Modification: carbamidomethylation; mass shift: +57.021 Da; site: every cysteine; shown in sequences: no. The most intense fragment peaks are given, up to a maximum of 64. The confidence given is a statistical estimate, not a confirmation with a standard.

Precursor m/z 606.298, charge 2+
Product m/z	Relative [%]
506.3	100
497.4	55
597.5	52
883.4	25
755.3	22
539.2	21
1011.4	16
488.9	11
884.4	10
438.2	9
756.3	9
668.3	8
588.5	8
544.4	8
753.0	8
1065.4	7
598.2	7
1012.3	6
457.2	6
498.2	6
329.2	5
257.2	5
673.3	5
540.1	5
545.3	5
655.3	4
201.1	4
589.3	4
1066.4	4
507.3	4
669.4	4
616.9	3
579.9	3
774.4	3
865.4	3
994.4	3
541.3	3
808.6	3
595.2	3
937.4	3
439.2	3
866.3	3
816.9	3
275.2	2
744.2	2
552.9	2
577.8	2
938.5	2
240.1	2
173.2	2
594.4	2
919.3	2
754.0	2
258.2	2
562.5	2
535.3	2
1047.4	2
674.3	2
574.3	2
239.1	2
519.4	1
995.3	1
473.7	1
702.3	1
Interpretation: SIQQSETYQK
Confidence: very strong
PTMs: none
Matched intensity: 78%
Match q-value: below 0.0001
Measured neutral mass: 1210.581 Da
Order not fixed by the main ion series: S1-I2
Peaks accounted for:
173.2,a(2)
201.1,b(2)
257.2,y(2)-H2O
275.2,y(2)
329.2,b(3)
438.2,y(3)
457.2,b(4)
497.4,y(8)-H2O++
506.3,y(8)++
539.2,y(4)
540.1,y(4) iso1
544.4,b(5)
597.5,precursor-H2O++
655.3,b(6)-H2O
668.3,y(5)
669.4,y(5) iso1
673.3,b(6)
674.3,b(6) iso1
755.3,y(6)
774.4,b(7)
865.4,y(7)-H2O
883.4,y(7)
884.4,y(7) iso1
937.4,b(8)
994.4,y(8)-NH3
995.3,y(8)-NH3 iso1
1011.4,y(8)
1012.3,y(8) iso1
1047.4,b(9)-H2O
1065.4,b(9)
1066.4,b(9) iso1

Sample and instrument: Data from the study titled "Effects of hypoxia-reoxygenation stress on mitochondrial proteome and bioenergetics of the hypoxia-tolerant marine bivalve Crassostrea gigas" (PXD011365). Material from Magallana gigas was analysed. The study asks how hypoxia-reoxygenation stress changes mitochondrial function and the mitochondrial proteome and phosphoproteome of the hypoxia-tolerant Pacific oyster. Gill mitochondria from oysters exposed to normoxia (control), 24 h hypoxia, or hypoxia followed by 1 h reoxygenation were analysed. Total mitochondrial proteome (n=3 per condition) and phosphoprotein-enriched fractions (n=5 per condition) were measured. Conditions of this sample: material: gill mitochondria; extract: phosphoprotein-enriched mitochondrial proteins. Proteins were proteolysed with trypsin. Fragment tolerance: 0.5 m/z.